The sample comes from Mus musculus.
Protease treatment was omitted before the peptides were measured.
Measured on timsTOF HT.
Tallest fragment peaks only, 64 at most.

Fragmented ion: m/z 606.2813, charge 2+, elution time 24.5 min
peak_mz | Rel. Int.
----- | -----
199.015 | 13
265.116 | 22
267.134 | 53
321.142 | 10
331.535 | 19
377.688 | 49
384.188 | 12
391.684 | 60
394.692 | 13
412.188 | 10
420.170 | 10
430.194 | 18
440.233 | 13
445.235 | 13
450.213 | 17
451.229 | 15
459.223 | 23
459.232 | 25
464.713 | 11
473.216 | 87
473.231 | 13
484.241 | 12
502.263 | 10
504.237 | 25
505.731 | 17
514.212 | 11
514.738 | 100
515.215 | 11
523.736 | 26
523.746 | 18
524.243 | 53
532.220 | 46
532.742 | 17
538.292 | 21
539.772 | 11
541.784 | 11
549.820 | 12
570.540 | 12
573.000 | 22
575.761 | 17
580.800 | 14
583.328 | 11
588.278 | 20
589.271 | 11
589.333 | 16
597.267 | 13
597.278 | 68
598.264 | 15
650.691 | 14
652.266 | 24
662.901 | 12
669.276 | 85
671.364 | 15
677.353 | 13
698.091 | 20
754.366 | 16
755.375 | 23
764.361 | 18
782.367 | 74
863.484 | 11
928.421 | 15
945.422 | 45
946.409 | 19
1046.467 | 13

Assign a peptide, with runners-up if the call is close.
EDMRHLYTF (secure)

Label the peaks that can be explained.
267.134	y2
430.194	y3
484.241	y7 2+
532.220	b4
669.276	b5
782.367	b6
391.684	b6 2+
945.422	b7
473.216	b7 2+
1046.467	b8
523.736	b8 2+
412.188	y3-H2O
514.212	b4-H2O
764.361	b6-H2O
514.738	b8-H2O 2+
754.366	a6
597.278	p-H2O 2+
265.116	internal YT
538.292	internal MRHL

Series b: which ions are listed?
b4, b5, b6, b7 and b8.

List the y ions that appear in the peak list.
y2, y3 and y7.

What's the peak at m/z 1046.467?
The peak at m/z 1046.467 is assigned to b8, which represents the first 8 residues (EDMRHLYT), charge 1+.

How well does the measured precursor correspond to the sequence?
Theory gives m/z 606.2793; the error is then +3.3 ppm.